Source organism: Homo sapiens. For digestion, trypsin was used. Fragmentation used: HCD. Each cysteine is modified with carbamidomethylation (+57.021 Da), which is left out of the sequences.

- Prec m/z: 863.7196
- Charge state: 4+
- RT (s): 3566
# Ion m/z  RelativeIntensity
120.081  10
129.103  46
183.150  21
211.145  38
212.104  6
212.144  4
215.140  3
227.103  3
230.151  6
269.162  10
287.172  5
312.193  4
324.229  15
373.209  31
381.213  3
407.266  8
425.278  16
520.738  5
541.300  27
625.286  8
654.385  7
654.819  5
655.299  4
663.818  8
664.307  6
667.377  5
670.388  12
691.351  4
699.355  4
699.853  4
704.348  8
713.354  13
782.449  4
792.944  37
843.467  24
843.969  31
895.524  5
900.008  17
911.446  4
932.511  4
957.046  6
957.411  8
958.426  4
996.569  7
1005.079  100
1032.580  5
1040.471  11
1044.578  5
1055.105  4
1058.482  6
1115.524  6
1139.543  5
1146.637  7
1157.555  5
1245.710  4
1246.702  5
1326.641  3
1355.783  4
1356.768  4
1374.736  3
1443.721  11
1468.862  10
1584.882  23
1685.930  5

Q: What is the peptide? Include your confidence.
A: GTKPPSVEDGFQTVPLITPLEVNHLQLPAPEK
Conf.: 0.99

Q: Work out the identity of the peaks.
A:
y18++	1005.079
y1-H2O	129.103
int(PL)	211.145
y14++	792.944
y3	373.209
y15++ iso1	843.969
y5	541.300
y15++	843.467
y14	1584.882
int(PL-CO)	183.150
y16++	900.008
int(PLIT)	425.278
int(PLI)	324.229
b14-H2O++	713.354
y18+++	670.388
b14	1443.721
b3-H2O	269.162
imm F	120.081
b13-H2O++	663.818
int(PPSVED)	625.286
y18-NH3++	996.569
y10	1146.637
y6	654.385
b13-NH3++	664.307
int(TK)	230.151
y8	895.524
b3	287.172
y9	1032.580
y15	1685.930
b7	667.377
int(ITP)	312.193
y11	1245.710
y7	782.449
b9	911.446
b13-H2O	1326.641
int(PPSV)	381.213
y12	1374.736
int(IT)	215.140
int(PE)	227.103

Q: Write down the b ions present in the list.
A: b3, b7, b9 and b14.

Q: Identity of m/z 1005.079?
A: The ion y18++ gives the peak at m/z 1005.079; it corresponds to the last 18 residues (PLITPLEVNHLQLPAPEK), charge 2+.

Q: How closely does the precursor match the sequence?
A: Referenced to the computed m/z of 863.7172, the error is +2.7 ppm.

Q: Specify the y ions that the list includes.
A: y3, y5, y6, y7, y8, y9, y10, y11, y12, y14, y15, y16 and y18.